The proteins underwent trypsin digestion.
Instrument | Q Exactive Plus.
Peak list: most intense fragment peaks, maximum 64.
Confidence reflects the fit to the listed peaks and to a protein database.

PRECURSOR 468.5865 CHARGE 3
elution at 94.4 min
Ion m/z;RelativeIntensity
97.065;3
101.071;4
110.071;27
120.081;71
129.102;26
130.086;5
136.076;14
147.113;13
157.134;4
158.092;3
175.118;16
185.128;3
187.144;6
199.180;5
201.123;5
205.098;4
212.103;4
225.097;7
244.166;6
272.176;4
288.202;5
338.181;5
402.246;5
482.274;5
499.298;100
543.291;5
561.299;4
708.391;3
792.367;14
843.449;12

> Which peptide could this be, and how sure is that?
#1 FGDKLC(+57.02)AIPNLR	99%

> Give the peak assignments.
120.08 imm. F; 157.13 internal-AI-CO; 158.09 y(1)-NH3; 175.12 y(1); 185.13 internal-AI; 205.10 b(2); 212.10 internal-PN; 288.20 y(2); 402.25 y(3); 482.27 y(4)-NH3; 499.30 y(4); 543.29 b(5)-H2O; 561.30 b(5); 792.37 b(7); 843.45 y(7)

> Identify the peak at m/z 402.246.
Peak at m/z 402.246, assigned y(3): the last 3 residues (NLR), charge 1+.

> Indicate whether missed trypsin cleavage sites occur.
1 found, after K4.

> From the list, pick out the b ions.
b2, b5 and b7.